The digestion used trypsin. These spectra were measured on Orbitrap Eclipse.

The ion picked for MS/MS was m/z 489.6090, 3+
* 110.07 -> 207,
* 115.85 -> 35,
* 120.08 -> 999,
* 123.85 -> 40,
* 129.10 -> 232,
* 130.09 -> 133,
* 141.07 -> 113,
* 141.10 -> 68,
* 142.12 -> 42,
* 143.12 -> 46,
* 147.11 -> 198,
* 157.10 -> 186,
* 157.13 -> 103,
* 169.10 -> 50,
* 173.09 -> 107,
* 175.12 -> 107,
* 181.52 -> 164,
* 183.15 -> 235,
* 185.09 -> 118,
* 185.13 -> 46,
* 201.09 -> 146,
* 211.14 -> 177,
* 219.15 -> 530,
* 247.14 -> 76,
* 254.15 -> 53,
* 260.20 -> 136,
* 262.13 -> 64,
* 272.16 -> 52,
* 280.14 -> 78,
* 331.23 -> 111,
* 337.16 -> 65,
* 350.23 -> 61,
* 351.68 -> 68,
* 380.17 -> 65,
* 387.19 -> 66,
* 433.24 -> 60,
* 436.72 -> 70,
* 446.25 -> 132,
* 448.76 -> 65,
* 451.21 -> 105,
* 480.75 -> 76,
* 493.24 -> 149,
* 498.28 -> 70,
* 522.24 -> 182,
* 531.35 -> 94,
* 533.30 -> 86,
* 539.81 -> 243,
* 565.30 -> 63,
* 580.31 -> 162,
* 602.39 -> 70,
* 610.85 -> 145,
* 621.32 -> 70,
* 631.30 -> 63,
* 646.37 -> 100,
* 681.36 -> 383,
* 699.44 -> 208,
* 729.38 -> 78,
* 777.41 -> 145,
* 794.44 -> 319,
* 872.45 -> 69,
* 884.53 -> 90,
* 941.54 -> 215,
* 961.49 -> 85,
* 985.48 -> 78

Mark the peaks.
y1 +K (147.11), y2 +L (260.20), y3 +A (331.23), y5 +TV (531.35), y6 +A (602.39), y7 +P (699.44), y7 2+ (350.23), y9 +NA (884.53), y10 +G (941.54), y11 2+ +H (539.81), y13 2+ +AA (610.85), b2 +FV (247.14), y1-H2O (129.10), y1-NH3 (130.09), a2 (219.15), AP-CO internal (141.10), AP internal (169.10), AT internal (173.09), ATV-H2O internal (254.15), ATV internal (272.16), AAH internal (280.14), AAHG internal (337.16), AHGN internal (380.17), immonium H (110.07), immonium F (120.08)

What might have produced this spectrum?
FVAAHGNAPATVALK
Match confidence: 99%
Other contenders: n/a